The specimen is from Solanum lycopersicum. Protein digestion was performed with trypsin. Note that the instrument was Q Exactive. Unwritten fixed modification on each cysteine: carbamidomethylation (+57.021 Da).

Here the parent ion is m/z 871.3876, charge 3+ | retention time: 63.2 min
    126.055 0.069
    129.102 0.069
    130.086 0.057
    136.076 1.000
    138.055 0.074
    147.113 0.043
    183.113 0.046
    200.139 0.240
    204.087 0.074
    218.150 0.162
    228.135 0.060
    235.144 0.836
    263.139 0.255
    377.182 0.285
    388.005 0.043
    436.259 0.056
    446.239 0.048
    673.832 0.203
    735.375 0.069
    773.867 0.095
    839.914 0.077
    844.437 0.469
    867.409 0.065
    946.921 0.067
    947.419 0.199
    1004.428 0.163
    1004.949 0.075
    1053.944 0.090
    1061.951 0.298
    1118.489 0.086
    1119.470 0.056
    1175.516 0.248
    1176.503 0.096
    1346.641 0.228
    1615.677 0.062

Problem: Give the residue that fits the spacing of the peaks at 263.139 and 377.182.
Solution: Gap: 114.043 | Match: asparagine (N) | Residue mass: 114.043

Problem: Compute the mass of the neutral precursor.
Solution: Neutral mass: 2611.141 Da; formula: (m/z − 1.00728) × 3.

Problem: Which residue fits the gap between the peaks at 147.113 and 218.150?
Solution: The two peaks differ by 71.037; this matches alanine (A), residue mass 71.037.

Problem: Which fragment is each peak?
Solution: y1+ +K at 147.113 | y2+ +A at 218.150 | y4+ +FA at 436.259 | y7+ +QGN at 735.375 | y12+ at 1346.641 | y12++ at 673.832 | y14++ +AE at 773.867 | y16++ +CW at 946.921 | y17++ +D at 1004.428 | y18++ +D at 1061.951 | y19++ +I at 1118.489 | y20++ +N at 1175.516 | b2+ +YV at 263.139 | b3+ +N at 377.182 | y1-H2O+ at 129.102 | y1-NH3+ at 130.086 | y2-H2O+ at 200.139 | y9-H2O+ at 947.419 | b9-H2O+ at 1119.470 | a2+ at 235.144 | int NI at 228.135 | imm Y at 136.076

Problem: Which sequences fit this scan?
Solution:
1. YVNIDDCWAEPQRDDQGNFAAK: secure